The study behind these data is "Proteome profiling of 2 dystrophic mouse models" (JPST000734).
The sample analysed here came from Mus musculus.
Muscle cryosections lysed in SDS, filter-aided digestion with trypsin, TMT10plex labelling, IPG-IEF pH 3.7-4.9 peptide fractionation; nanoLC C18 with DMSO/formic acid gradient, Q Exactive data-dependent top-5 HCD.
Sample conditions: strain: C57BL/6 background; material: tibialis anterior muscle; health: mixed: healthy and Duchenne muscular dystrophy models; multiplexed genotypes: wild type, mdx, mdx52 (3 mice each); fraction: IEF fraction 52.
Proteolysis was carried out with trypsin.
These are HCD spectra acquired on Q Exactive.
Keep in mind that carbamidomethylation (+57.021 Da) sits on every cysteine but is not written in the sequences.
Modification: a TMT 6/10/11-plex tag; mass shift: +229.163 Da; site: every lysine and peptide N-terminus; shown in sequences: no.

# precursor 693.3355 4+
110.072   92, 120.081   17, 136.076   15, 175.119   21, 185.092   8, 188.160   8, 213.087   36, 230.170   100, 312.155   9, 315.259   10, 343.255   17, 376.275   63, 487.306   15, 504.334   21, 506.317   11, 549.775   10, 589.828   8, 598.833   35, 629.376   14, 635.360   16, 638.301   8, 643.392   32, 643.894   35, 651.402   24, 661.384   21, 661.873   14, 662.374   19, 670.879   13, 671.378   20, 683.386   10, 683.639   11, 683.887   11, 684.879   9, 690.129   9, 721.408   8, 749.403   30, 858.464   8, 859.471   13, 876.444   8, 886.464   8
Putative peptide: IYENHPDVFSDSSM[+15.9949]DHFQK (confidence 95%); IYENHPDVFSDSSMDH[+15.9949]FQK (confidence 5%)
The site of the modification is ambiguous.
Modifications: oxidation on M14
Elemental formula: C117[13C]8H182N28[15N]2O39S
Calculated monoisotopic mass: 2769.3110 Da
Error: +0.7 ppm
Explained intensity: 62%
Bonds covered: 9 of 18
Protein: Myozenin-1 (Myoz1, Q9JK37)
Residues: 71-89
Measured neutral mass: 2769.313 Da
What each peak is for the leading candidate:
- 376.275: y_1
- 504.334: y_2
- 651.402: y_3
- 343.255: b_1
- 506.317: b_2
- 635.360: b_3
- 749.403: b_4
- 886.464: b_5
- 549.775: b_7²⁺
- 487.306: y_2-NH3
- 315.259: a_1
- 721.408: a_4
- 858.464: a_5
- 185.092: internal-PD-CO
- 213.087: internal-PD
- 312.155: internal-PDV
- 110.072: immonium H
- 120.081: immonium F
- 136.076: immonium Y
- 230.170: cleaved tag